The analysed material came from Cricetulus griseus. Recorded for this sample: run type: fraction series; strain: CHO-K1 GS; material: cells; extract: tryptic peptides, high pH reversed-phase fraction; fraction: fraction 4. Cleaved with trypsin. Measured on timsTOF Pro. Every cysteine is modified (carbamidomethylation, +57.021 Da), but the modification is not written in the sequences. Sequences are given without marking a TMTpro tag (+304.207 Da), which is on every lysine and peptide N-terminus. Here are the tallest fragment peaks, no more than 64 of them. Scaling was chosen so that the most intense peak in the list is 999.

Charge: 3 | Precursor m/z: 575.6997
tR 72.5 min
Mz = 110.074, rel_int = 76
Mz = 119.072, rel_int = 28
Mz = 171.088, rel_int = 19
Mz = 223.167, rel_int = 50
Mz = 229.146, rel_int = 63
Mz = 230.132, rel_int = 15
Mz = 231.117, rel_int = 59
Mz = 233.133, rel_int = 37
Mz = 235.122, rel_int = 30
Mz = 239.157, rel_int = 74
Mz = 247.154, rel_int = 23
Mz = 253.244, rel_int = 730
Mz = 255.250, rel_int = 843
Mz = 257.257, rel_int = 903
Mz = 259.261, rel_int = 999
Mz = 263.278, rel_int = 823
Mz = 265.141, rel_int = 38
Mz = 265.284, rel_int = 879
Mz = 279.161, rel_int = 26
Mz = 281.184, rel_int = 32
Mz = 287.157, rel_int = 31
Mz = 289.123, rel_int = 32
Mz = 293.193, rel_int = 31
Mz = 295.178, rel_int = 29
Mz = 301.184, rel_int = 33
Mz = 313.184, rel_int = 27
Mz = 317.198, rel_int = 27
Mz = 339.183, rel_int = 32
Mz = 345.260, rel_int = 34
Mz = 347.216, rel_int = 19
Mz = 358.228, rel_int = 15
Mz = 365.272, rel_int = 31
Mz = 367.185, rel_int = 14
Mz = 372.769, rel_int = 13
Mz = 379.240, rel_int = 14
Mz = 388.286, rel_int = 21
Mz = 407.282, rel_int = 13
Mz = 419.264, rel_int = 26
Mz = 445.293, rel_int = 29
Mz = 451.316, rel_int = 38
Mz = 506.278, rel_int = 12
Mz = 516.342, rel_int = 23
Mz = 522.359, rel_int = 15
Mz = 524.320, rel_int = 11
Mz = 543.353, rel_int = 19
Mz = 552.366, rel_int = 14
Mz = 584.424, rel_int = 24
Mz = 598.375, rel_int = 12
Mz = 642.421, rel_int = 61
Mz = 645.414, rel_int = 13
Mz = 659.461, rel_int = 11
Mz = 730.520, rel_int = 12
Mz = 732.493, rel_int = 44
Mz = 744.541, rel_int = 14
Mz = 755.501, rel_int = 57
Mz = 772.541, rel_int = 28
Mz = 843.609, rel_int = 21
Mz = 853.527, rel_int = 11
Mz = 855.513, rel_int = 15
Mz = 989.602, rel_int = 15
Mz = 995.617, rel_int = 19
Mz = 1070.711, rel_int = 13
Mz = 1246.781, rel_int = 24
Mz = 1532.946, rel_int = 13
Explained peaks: 451.316 is y1, 552.366 is y2, 659.461 is b3, 772.541 is b4, 1246.781 is y10-H2O, 543.353 is b2-NH3, 642.421 is b3-NH3, 755.501 is b4-NH3, 744.541 is a4
Potential peptides:
  RVVLVTSGGTK, probability 0.90
Formula: C64[13C]14H139N17[15N]4O21
Monoisotopic mass: 1724.0805 Da
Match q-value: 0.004
Order taken from the database: R1-V3, V5-G9